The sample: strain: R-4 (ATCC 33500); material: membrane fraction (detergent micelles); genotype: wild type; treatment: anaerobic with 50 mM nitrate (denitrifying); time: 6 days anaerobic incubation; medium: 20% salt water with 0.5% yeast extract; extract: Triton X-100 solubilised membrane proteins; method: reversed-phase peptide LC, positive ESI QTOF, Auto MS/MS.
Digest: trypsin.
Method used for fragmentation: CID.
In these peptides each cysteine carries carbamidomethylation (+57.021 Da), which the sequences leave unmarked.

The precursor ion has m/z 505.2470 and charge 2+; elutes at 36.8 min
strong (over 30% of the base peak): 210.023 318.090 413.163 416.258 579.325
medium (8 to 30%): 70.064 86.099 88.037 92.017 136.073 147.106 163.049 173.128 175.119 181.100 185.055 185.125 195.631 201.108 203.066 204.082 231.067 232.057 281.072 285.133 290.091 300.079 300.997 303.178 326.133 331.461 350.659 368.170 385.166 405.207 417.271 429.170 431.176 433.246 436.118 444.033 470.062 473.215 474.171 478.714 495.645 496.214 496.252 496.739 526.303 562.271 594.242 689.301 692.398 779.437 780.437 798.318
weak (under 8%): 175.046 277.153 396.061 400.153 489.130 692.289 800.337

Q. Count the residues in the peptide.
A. 8 residues in total.

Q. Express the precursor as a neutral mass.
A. 1008.479 Da, from (m/z − 1.00728) × 2.

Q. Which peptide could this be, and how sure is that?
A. DDSLYLQR (confidence 90%)

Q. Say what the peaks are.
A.
86.099 → Imm-L/I
175.119 → y1
203.066 → a2
300.079 → b3-18
303.178 → y2
318.090 → b3
413.163 → b4-18
416.258 → y3
431.176 → b4
496.252 → p-18(2+)
496.739 → p-17(2+)
579.325 → y4
594.242 → b5
689.301 → b6-18
692.398 → y5
779.437 → y6

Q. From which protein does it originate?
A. YdbS-like PH domain-containing protein (C439_05715, M0J3E3), residues 73 to 80; it is shared, with other genes numbering 1.